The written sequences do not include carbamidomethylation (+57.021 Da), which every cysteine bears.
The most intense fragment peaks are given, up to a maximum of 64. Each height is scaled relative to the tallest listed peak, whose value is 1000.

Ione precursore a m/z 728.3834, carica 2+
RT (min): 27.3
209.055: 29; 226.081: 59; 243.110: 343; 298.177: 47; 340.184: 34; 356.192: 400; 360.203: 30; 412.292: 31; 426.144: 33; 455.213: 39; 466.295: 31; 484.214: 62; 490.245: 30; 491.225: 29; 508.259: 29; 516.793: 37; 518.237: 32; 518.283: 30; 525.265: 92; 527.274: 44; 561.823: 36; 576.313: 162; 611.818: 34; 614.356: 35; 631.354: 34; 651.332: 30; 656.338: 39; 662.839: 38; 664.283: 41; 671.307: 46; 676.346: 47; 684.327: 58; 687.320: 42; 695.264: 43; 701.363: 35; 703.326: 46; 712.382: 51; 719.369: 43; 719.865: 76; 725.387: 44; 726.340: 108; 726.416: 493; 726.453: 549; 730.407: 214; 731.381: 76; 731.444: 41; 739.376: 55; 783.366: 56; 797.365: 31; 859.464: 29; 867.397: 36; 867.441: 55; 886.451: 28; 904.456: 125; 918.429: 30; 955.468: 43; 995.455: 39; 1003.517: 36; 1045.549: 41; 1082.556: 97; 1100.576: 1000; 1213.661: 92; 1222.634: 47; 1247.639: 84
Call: NQIPVEHIYQSK 99%
Explained intensity: 47% | Residues the ladder does not order: N1-Q2, E6-I8, Y9-Q10, S11-K12
What each peak is:
- y4, 525.265
- y7 +EHI, 904.456
- y8 +V, 1003.517
- y9 +P, 1100.576
- y10 +I, 1213.661
- b2 +NQ, 243.110
- b3 +I, 356.192
- b10, 1222.634
- b10++, 611.818
- y7-H2O, 886.451
- y9-H2O, 1082.556
- y11-NH3++, 662.839
- b2-NH3, 226.081
- p-H2O++, 719.369
- p-NH3++, 719.865
- int PVEHI, 576.313
- int PVEHIY, 739.376

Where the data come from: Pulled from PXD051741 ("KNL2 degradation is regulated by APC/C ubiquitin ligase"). The sample comes from Arabidopsis thaliana. GS-tagged KNL2 was affinity-purified on IgG magnetic beads from PSB-D cell extracts, separated by SDS-PAGE, and the gel lanes were sliced and digested in-gel with trypsin. Peptides were run on a C18 nanoLC coupled to a maXis plus UHR-QTOF with DDA and CID. Proteolysis: trypsin. The instrument used was maXis.